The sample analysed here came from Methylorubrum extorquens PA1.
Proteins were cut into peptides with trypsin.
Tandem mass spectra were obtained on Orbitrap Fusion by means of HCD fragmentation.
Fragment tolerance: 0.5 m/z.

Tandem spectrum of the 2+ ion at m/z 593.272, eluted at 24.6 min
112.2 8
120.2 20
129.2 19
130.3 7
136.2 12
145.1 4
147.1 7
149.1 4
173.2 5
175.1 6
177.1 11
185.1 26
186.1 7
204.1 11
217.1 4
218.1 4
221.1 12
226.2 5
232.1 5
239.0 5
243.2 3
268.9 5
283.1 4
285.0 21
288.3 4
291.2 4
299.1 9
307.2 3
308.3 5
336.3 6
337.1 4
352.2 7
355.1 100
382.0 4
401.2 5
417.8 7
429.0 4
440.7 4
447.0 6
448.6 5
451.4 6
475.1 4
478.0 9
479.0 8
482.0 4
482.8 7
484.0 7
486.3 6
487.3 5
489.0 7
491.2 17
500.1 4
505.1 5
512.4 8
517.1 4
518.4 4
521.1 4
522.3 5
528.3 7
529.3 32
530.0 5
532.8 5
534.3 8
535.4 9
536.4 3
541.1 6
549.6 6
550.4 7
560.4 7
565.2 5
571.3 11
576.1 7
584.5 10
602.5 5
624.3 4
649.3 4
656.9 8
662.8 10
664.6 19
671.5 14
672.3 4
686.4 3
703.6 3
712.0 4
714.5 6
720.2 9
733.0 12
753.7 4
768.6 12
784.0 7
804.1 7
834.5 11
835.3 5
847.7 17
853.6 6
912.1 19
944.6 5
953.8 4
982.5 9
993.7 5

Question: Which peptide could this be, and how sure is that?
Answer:
1. GFFYHSNEGK	almost certain

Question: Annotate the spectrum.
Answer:
mz,ion
120.2,imm. F
129.2,y(1)-H2O+
136.2,imm. Y
147.1,y(1)+
177.1,a(2)+
204.1,y(2)+
352.2,b(3)+
534.3,y(5)+
584.5,precursor-H2O++
671.5,y(6)+
672.3,y(6)+ isotope
834.5,y(7)+
853.6,b(7)+
982.5,b(8)+